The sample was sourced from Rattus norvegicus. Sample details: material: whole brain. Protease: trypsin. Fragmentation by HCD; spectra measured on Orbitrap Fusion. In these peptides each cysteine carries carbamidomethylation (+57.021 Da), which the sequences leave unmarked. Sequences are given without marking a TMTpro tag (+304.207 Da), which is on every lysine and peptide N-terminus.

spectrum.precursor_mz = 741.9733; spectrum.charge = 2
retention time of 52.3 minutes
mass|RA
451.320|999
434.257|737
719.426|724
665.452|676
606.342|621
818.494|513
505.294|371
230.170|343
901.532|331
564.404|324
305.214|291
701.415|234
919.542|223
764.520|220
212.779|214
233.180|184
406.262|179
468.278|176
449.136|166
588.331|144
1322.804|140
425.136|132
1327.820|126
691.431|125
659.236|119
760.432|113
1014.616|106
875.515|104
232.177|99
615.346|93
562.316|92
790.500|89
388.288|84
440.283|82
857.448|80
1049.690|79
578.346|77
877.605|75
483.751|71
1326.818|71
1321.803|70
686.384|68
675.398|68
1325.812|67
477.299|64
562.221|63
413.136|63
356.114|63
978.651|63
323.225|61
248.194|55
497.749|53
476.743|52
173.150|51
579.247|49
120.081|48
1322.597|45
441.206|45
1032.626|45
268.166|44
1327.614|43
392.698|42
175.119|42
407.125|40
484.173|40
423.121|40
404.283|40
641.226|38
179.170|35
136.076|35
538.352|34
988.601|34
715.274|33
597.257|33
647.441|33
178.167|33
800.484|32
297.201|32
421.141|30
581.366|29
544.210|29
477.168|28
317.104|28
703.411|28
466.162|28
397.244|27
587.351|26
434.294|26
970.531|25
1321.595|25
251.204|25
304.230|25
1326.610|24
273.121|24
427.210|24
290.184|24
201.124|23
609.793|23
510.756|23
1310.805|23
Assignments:
ion	m/z
VT internal	201.12
whole tag	305.21
a1	406.26
b1	434.26
y1-NH3	434.29
y1	451.32
a2	477.30
b2	505.29
y2	564.40
a3	578.35
b3-H2O	588.33
b3	606.34
y3-H2O	647.44
y3	665.45
a4	691.43
b4-H2O	701.42
b4	719.43
y4	764.52
a5	790.50
b5-H2O	800.48
b5	818.49
y5	877.61
b6-H2O	901.53
b6	919.54
y6	978.65
b7-H2O	1014.62
b7	1032.63
y7	1049.69
Interpretation: EATLVTIK
P(correct): 0.99
Modifications: only the fixed ones | Molecular formula: C55[13C]14H121N11[15N]4O19 | Mass error: +0.4 ppm | Cleavages seen: 7 of 7 | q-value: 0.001 | Protein's organism: Rattus norvegicus | Observed mass: 1481.932 Da | Order not fixed by the main ion series: none